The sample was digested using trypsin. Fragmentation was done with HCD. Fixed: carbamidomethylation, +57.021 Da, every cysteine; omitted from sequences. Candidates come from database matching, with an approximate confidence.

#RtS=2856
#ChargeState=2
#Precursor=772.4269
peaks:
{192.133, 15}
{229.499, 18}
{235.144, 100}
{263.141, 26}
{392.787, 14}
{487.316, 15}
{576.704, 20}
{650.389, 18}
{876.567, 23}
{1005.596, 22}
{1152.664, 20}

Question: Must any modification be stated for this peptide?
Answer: None.

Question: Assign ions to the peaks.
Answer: y4 487.316 | y5 650.389 | y7 876.567 | y8 1005.596 | y9 1152.664 | b2 263.141 | a2 235.144

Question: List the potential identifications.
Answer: YVEFEIIYNLLK
Posterior probability: 0.99

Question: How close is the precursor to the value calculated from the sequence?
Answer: The error is +3.8 ppm, given a calculated m/z of 772.4240.

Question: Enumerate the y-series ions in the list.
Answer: y4, y5, y7, y8 and y9.

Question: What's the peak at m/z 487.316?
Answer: The peak at m/z 487.316 is y4: the last 4 residues (NLLK), charge 1+.